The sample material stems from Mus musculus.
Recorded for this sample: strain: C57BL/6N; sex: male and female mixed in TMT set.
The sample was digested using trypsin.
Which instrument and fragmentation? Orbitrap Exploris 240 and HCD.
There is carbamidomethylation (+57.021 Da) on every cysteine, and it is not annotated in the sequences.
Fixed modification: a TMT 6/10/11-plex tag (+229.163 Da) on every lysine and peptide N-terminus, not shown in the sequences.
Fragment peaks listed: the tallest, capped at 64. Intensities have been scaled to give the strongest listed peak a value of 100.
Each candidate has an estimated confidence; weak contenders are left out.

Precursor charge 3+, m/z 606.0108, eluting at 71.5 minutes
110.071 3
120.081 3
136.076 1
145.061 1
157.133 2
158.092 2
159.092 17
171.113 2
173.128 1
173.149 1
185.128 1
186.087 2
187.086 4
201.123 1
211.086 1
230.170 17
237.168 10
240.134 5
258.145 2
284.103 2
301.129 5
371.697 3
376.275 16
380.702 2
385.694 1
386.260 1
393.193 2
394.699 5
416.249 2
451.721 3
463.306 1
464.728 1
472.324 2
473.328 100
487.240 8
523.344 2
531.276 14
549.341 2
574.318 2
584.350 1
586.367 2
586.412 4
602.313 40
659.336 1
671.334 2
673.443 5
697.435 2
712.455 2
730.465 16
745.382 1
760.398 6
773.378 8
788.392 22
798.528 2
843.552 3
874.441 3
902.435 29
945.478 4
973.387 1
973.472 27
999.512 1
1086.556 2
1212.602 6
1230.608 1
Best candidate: WDAWNALGSLPK
Match confidence: 99%
Monoisotopic mass: 1815.0085 Da
Mass error: +1.1 ppm
Share of listed intensity explained: 84%
Cleavages seen: 11 of 11
Taxon: Mus musculus
Precursor neutral mass: 1815.011 Da
Residues whose order the peaks leave open: none
Ion assignments: 473.328 is y2; 602.313 is b3; 902.435 is b5; 973.472 is b6; 788.392 is b4; 230.170 is intact tag; 159.092 is immonium W; 376.275 is y1; 730.465 is y5; 531.276 is b2; 237.168 is y2++; 1212.602 is b9-H2O; 760.398 is a4; 240.134 is internal-LGS-H2O; 301.129 is internal-WN; 673.443 is y4; 945.478 is a6; 586.412 is y3; 843.552 is y6; 874.441 is a5; 574.318 is a3; 416.249 is b1; 1086.556 is b7; 158.092 is internal-NA-CO; 157.133 is internal-AL-CO; 171.113 is internal-LG; 712.455 is y5-H2O; 258.145 is internal-LGS; 186.087 is internal-NA; 185.128 is internal-AL; 173.128 is internal-SL-CO; 1230.608 is b9; 145.061 is internal-GS; 201.123 is internal-SL